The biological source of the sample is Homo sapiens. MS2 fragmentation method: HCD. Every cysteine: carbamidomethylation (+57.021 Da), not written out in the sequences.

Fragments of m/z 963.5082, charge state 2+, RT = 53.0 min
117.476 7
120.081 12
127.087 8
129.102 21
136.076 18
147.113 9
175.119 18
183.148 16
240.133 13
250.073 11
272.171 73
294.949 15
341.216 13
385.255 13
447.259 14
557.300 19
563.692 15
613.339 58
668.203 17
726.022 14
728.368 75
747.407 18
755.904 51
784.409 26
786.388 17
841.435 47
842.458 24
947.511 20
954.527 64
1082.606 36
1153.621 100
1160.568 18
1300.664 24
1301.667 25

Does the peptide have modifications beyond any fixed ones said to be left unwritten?
Yep: oxidation on M8.

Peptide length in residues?
Residue count: 18.

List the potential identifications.
VGTTGPIM[Oxidation]AQLLDNNLPR, 99%

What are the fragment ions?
{"129.102": "a2", "175.119": "y1", "240.133": "b3-H2O", "272.171": "y2", "385.255": "y3", "613.339": "y5", "728.368": "y6", "755.904": "y13 2+", "784.409": "y14 2+", "954.527": "y8", "1153.621": "y10", "1300.664": "y11", "1301.667": "y11 isotope"}

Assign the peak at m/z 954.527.
At m/z 954.527 the ion is y8, which denotes the last 8 residues (LLDNNLPR), charge 1+.

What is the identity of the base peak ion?
The m/z 1153.621 peak is y10, meaning the last 10 residues (AQLLDNNLPR), charge 1+.